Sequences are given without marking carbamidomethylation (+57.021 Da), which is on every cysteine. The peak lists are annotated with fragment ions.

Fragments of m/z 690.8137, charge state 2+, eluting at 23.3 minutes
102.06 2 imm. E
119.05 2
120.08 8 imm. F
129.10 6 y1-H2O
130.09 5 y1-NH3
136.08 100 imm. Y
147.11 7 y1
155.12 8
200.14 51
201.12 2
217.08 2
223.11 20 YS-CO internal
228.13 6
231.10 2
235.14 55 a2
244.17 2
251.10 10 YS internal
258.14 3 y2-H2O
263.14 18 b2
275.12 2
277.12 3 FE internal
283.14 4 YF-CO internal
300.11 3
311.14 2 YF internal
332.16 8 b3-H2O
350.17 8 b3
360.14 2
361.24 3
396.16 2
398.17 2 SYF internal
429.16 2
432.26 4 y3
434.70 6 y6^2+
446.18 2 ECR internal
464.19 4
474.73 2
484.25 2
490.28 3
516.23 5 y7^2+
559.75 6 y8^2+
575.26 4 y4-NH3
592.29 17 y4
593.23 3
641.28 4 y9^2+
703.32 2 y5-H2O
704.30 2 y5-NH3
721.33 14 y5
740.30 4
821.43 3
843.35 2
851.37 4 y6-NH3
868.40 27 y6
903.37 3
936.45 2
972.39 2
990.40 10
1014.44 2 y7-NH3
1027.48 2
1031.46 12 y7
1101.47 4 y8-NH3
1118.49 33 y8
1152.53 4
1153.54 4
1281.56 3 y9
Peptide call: VYSYFECREK
Conf.: very high, 99%
Mods: only the fixed ones; Chemical formula: C62H89N15O19S; Theoretical neutral mass: 1379.6180 Da; Share of listed intensity explained: 75%; Backbone bonds with an ion: 8 of 9; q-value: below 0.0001; Source protein: Nicotinamide phosphoribosyltransferase (Nampt, Q99KQ4); Protein positions: 33-42; Species: Mus musculus; Neutral mass: 1379.613 Da; Stretches of unproven order: R8-E9

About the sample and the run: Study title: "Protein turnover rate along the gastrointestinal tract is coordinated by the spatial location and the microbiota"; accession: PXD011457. Sample from Mus musculus. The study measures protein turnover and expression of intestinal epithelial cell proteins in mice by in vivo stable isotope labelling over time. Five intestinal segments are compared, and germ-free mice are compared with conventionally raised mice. Conditions of this sample: fraction: SAX fraction pH 3. Protein digestion was performed with trypsin. Fragmentation type: HCD.